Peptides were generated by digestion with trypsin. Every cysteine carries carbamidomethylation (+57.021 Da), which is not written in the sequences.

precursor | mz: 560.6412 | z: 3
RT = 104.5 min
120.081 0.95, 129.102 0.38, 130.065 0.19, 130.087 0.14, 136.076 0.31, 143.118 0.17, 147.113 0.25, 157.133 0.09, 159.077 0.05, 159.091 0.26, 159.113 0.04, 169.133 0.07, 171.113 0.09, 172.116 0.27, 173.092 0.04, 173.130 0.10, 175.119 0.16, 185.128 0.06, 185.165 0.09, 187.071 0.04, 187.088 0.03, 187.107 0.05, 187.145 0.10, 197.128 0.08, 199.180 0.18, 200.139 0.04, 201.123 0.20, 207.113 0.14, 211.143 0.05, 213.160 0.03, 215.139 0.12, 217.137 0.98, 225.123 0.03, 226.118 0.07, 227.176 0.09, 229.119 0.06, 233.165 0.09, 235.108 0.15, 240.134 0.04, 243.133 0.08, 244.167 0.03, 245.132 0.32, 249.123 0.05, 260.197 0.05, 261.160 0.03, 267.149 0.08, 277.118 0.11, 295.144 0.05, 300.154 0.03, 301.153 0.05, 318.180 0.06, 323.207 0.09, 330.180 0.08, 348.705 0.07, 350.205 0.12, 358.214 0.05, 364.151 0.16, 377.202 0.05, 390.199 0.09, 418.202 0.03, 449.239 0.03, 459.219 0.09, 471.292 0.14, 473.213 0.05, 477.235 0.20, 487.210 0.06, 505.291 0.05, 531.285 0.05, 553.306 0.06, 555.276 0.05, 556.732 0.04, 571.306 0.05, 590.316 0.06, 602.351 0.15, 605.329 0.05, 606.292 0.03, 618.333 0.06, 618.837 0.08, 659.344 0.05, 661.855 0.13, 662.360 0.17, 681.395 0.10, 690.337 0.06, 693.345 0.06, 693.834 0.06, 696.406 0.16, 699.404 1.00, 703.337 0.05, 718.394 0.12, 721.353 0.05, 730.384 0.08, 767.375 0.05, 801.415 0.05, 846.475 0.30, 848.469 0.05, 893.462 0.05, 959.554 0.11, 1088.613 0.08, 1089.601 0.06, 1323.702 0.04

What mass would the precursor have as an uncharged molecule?
A neutral mass of 1678.902 Da follows from (m/z − 1.00728) × 3.

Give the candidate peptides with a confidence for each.
1. MLLSFELFPPKTEK: almost certain, 99%

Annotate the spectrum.
y1 at 147.11, y3 at 377.20, y4 at 505.29, y5 at 602.35, y6 at 699.40, y6^2 at 350.21, y7 at 846.48, y8 at 959.55, y10^2 at 618.33, y11^2 at 661.86, y12^2 at 718.39, b2 at 245.13, b3 at 358.21, b6 at 721.35, y1-H2O at 129.10, y1-NH3 at 130.09, y6-H2O at 681.40, a2 at 217.14, internal LS-CO at 173.13, internal LL-CO at 199.18, internal LS at 201.12, internal SF-CO at 207.11, internal EL-CO at 215.14, internal EL-H2O at 225.12, internal LL at 227.18, internal LF-CO at 233.17, internal SF at 235.11, internal EL at 243.13, internal FE-CO at 249.12, internal LF at 261.16, internal FE at 277.12, internal PPK at 323.21, internal SFE at 364.15, internal FEL at 390.20, internal LSFE at 477.24, immonium F at 120.08, y10^2 isotope at 618.84, y11^2 isotope at 662.36